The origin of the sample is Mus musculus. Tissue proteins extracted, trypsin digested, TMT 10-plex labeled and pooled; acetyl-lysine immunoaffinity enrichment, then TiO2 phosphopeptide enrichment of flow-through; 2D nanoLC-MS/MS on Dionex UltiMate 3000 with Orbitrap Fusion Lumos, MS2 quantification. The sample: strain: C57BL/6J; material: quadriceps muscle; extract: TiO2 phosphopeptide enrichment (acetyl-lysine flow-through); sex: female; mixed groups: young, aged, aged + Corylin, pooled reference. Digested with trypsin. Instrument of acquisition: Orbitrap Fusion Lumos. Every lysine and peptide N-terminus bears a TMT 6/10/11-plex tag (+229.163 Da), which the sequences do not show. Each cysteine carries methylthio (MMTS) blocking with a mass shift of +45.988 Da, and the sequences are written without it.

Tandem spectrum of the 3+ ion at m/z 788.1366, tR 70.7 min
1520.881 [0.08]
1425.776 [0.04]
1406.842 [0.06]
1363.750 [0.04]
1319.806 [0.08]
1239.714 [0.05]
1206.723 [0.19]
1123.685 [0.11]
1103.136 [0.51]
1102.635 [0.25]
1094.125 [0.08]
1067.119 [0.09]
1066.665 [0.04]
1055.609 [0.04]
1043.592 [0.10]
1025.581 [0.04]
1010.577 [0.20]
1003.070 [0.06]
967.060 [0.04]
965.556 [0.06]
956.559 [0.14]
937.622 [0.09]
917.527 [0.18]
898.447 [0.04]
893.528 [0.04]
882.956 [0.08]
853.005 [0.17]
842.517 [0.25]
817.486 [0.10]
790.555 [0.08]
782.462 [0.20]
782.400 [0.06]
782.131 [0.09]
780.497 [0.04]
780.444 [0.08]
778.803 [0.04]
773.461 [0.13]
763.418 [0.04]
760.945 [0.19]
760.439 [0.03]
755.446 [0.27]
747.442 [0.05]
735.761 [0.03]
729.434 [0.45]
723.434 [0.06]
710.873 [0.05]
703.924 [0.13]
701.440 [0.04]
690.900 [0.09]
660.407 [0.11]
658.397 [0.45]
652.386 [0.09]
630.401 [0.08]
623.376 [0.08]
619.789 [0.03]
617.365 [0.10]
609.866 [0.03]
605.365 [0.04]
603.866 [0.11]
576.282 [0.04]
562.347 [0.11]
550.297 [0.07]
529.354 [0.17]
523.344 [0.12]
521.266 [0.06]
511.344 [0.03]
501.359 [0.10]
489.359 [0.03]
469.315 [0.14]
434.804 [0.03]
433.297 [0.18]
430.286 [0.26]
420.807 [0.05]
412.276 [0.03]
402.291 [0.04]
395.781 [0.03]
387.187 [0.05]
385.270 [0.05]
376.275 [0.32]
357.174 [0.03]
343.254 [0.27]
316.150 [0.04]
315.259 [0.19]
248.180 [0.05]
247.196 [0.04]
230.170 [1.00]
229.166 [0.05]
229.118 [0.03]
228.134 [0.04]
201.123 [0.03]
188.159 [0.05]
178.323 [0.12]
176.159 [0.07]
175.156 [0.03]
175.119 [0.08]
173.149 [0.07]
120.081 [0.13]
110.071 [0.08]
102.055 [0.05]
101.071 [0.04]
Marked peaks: 102.055: immonium E, 120.081: immonium F, 201.123: int SL, 228.134: int LN, 229.118: int VE, 230.170: tag ion, 315.259: a1, 316.150: int SVE, 343.254: b1, 376.275: y1, 387.187: int SVEA, 395.781: y3(2+), 402.291: a2, 412.276: b2-H2O, 430.286: b2, 433.297: y2, 469.315: y4(2+), 501.359: a3, 511.344: b3-H2O, 529.354: b3, 562.347: y6(2+), 603.866: y7(2+), 630.401: a4, 658.397: b4, 660.407: y8(2+), 701.440: a5, 703.924: y9(2+), 729.434: b5, 760.945: y10(2+), 782.131: p-H2O(3+), 782.462: p-NH3(3+), 790.555: y3, 817.486: y11(2+), 842.517: b6, 853.005: y12(2+), 917.527: y13(2+), 937.622: y4, 956.559: b7, 965.556: b14(2+), 967.060: y14(2+), 1010.577: y15(2+), 1025.581: b8-H2O, 1043.592: b8, 1066.665: y5, 1123.685: y6, 1206.723: y7, 1239.714: b10, 1319.806: y8, 1406.842: y9, 1425.776: b12, 1520.881: y10
Matches:
#1 LSVEALNSLT[Dehydrated]GEFKGK: 0.90
Calculated mass: 2361.3876 Da
Precursor mass error: +0.1 ppm
Matched intensity: 66%
From protein: Creatine kinase M-type (Ckm, P07310)
Position in protein: 157-172
Neutral mass: 2361.388 Da